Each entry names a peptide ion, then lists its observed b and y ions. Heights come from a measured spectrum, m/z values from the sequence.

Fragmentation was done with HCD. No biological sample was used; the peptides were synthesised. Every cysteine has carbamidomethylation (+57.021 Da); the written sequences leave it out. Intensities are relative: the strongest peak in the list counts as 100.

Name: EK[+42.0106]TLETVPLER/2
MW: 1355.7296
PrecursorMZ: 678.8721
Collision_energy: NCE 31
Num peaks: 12
175.119 11 y1
300.155 31 b2
304.162 3 y2
401.203 19 b3
417.246 3 y3
514.298 99 y4
613.367 23 y5
643.330 1 b5
714.414 73 y6
843.446 79 b7
956.541 53 y8
1057.589 100 y9

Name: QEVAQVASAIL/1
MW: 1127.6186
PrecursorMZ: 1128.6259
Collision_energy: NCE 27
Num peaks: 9
258.108 20 b2
357.177 38 b3
428.214 49 b4
556.273 77 b5
655.341 85 b6
726.378 62 b7
813.410 32 b8
884.447 100 b9
997.531 48 b10

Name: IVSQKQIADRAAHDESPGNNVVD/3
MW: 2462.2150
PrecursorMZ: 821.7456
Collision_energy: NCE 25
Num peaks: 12
213.160 8 b2
233.113 38 y2
709.897 12 b13++
714.342 19 y7
767.410 15 b14++
831.932 12 b15++
875.448 58 b16++
952.485 12 b18++
1009.506 31 b19++
1066.528 100 b20++
1116.062 77 b21++
1126.039 15 y21++

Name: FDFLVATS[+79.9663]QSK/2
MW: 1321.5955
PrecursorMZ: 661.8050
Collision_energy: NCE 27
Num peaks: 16
147.113 8 y1
234.145 4 y2
263.103 55 b2
362.203 6 y3
410.171 96 b3
523.255 38 b4
529.202 10 y4
530.757 8 y9++
622.324 17 b5
630.249 11 y5
693.361 3 b6
701.287 96 y6
800.355 100 y7
913.439 39 y8
1060.507 24 y9
1175.534 10 y10

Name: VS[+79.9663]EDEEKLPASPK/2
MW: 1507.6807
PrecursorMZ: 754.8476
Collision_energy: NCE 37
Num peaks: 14
147.113 14 y1
244.166 85 y2
331.198 29 y3
402.235 4 y4
435.258 2 y8++
499.287 100 y5
499.779 3 y9++
557.293 8 y10++
612.372 35 y6
621.814 1 y11++
740.466 23 y7
869.509 19 y8
998.552 10 y9
1113.579 11 y10

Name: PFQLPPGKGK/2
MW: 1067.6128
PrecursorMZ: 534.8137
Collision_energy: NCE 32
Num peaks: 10
147.113 6 y1
204.134 5 y2
245.128 21 b2
292.182 1 y6++
373.187 58 b3
486.287 17 y9++
583.356 100 y6
696.440 19 y7
824.499 10 y8
971.567 8 y9

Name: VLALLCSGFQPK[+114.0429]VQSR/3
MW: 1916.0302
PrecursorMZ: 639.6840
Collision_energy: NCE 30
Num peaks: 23
175.119 10 y1
213.160 46 b2
262.151 5 y2
284.197 29 b3
390.210 13 y3
397.281 7 b4
414.738 35 y6++
478.767 3 y7++
489.278 11 y4
624.328 7 y10++
670.396 4 b6
704.344 20 y11++
760.886 27 y12++
817.428 8 y13++
828.469 100 y6
852.946 22 y14++
909.488 8 y15++
956.527 19 y7
961.518 9 b9
1103.596 7 y8
1160.617 12 y9
1247.649 22 y10
1407.680 8 y11

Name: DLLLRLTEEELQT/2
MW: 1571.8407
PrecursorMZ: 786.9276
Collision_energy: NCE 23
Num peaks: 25
120.066 2 y1
229.118 12 b2
248.124 89 y2
342.202 16 b3
361.208 22 y3
455.286 5 b4
490.251 9 y4
542.306 10 b9++
606.827 100 b10++
611.388 11 b5
619.293 9 y5
663.369 64 b11++
672.872 2 y11++
724.472 12 b6
727.398 43 b12++
748.336 6 y6
825.519 23 b7
849.384 2 y7
954.562 22 b8
962.468 2 y8
1083.604 19 b9
1118.569 2 y9
1212.647 40 b10
1231.653 1 y10
1325.731 11 b11

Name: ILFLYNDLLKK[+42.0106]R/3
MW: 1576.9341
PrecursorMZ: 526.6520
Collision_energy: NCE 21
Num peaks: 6
227.175 12 b2
374.244 2 b3
546.314 10 y8++
602.856 13 y9++
676.390 100 y10++
732.932 13 y11++